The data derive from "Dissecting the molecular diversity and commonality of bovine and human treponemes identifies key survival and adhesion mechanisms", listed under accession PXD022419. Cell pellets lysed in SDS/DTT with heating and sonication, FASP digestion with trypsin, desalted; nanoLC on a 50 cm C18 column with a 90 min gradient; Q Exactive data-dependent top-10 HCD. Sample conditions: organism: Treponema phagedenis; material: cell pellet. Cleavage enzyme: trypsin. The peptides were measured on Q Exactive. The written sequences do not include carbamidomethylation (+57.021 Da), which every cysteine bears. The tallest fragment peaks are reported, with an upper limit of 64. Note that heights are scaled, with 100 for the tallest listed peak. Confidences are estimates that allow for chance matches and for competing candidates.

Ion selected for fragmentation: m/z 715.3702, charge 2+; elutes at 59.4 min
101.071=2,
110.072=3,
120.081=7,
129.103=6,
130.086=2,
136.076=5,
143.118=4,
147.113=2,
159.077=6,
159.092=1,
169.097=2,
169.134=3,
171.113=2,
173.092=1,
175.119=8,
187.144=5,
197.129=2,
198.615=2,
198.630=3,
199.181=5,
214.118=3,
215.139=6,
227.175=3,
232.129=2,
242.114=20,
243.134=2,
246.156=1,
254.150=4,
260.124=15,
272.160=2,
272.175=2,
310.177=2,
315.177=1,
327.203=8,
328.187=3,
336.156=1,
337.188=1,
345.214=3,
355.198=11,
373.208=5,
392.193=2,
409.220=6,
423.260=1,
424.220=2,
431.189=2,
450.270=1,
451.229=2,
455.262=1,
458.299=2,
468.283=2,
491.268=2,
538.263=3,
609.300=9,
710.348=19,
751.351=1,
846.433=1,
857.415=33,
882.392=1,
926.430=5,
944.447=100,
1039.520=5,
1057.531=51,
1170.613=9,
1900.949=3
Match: TGTLLSFTAEYAR
P(correct): 0.99
Elemental formula: C64H100N16O21
Mass error: +0.7 ppm
Share of listed intensity explained: 83%
Bonds covered: 11 of 12
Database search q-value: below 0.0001
Neutral mass: 1428.726 Da
Labelled peaks: y8+ 944.447; y9+ 1057.531; y7+ 857.415; b3-H2O+ 242.114; y6+ 710.348; b3+ 260.124; b4-H2O+ 355.198; y5+ 609.300; y10+ 1170.613; y1+ 175.119; imm F 120.081; y3+ 409.220; b2+ 159.077; TL internal 215.139; b4+ 373.208; TL-CO internal 187.144; LL-CO internal 199.181; imm Y 136.076; y9-H2O+ 1039.520; y8-H2O+ 926.430; GTL-H2O internal 254.150; a4+ 345.214; y4+ 538.263; LL internal 227.175; y3-NH3+ 392.193; TL-H2O internal 197.129; b5-H2O+ 468.283; GTL internal 272.160; a3+ 232.129; SFT internal 336.156; TA internal 173.092; y2+ 246.156